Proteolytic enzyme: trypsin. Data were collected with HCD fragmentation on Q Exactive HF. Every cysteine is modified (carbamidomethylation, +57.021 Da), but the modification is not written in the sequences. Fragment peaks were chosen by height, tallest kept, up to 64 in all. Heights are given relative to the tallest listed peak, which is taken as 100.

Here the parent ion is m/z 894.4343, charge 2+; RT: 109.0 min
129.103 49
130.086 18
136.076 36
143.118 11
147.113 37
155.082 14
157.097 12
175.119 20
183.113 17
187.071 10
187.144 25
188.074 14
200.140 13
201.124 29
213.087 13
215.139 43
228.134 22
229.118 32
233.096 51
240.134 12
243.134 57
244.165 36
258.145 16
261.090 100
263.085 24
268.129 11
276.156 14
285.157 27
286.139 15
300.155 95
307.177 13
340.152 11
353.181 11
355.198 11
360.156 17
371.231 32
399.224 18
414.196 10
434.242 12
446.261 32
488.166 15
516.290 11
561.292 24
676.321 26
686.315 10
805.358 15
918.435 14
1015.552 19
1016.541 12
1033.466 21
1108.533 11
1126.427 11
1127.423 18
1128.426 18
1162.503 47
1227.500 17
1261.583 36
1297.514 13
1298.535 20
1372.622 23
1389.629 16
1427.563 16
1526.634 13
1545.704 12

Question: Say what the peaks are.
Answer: 129.103 (y1-H2O), 130.086 (y1-NH3), 147.113 (y1), 157.097 (int. GV), 187.071 (int. EG), 200.140 (int. VQ-CO), 201.124 (int. VE-CO), 215.139 (a2), 228.134 (int. VQ), 229.118 (int. VE), 243.134 (b2), 258.145 (y2-H2O), 268.129 (int. EGV-H2O), 276.156 (y2), 285.157 (int. GVQ), 286.139 (int. EGV), 300.155 (b3), 371.231 (y3-H2O), 399.224 (b4), 414.196 (int. EGVQ), 446.261 (y4), 561.292 (y5), 676.321 (y6), 686.315 (y12-H2O²⁺), 805.358 (y7), 918.435 (y8), 1033.466 (y9), 1162.503 (y10), 1261.583 (y11), 1372.622 (y12-NH3), 1389.629 (y12)

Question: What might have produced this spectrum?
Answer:
1. LEGVQVEDLEDDGIEK: 0.99

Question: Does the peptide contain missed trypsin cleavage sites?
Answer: There are none.

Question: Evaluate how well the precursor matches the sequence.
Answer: With a calculated m/z of 894.4309, the error comes to +3.8 ppm.